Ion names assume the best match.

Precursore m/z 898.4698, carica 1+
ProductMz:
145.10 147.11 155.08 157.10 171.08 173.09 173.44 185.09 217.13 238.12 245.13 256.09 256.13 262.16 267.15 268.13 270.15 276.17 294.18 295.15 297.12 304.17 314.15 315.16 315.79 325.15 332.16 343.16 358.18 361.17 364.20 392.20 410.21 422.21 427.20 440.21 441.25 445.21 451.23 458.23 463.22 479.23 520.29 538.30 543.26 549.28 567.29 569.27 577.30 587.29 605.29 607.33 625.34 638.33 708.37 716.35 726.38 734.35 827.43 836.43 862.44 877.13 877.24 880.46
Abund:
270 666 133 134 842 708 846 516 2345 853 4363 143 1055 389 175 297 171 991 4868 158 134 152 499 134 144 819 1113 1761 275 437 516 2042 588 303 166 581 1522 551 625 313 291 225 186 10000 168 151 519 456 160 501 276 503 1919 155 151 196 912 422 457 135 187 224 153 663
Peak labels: 147.11 y1, 294.18 y2, 441.25 y3, 538.30 y4, 625.34 y5, 726.38 y6, 827.43 y7, 173.09 b2, 361.17 b4, 458.23 b5, 605.29 b6, 276.17 y2-H2O, 520.29 y4-H2O, 607.33 y5-H2O, 708.37 y6-H2O, 343.16 b4-H2O, 440.21 b5-H2O, 587.29 b6-H2O, 734.35 b7-H2O, 145.10 a2, 577.30 a6, 880.46 precursor-H2O, 157.10 internal SP-CO, 185.09 internal SP, 217.13 internal PF-CO, 245.13 internal PF, 267.15 internal FF-CO, 295.15 internal FF, 314.15 internal SPF-H2O, 332.16 internal SPF, 392.20 internal PFF, 479.23 internal SPFF
Rank 1: ATTSPFFK [0.99]
Modifications: none; Chemical formula: C43H63N9O12; Monoisotopic mass: 897.4596 Da; Error: +3.2 ppm; Source protein: Protein numb homolog (NUMB, P49757); Residues: 570-577

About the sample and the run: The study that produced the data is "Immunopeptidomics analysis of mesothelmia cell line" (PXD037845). Species: Homo sapiens. The samples were not digested with a protease. Spectrometer: Orbitrap Fusion.